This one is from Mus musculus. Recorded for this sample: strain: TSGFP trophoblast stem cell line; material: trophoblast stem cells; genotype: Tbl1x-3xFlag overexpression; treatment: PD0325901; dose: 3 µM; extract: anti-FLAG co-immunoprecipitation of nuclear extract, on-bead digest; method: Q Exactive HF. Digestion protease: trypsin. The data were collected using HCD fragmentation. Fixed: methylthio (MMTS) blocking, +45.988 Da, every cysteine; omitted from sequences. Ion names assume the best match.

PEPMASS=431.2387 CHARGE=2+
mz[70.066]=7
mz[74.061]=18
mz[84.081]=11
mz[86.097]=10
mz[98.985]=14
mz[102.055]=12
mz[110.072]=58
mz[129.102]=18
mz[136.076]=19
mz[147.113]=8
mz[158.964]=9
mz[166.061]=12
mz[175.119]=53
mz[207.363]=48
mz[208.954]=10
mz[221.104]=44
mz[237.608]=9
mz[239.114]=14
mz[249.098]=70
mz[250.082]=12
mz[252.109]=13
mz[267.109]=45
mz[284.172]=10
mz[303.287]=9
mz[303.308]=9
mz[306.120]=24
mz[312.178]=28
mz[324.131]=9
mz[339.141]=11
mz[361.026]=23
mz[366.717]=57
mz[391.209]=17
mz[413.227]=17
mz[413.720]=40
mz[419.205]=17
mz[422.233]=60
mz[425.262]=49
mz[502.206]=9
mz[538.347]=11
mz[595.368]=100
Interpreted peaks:
ion	m/z
y1 +R	175.119
y2 +H	312.178
y3 +I	425.262
y4 +I	538.347
y5 +G	595.368
y6++ +H	366.717
b2 +EH	267.109
b3 +G	324.131
b2-H2O	249.098
b3-H2O	306.120
b4-H2O	419.205
a1	102.055
a2	239.114
prec-H2O++	422.233
immonium L/I	86.097
immonium H	110.072
Top hit: EHGIIHR, 99%
PTMs: none | Molecular formula: C37H60N14O10 | Monoisotopic mass: 860.4617 Da | Mass error: +1.3 ppm | Cleavages seen: 6 of 6 | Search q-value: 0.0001 | Protein: Inactive tyrosine-protein kinase PRAG1 (Prag1, Q571I4) | Protein positions: 1117-1123 | Residues the ladder does not order: none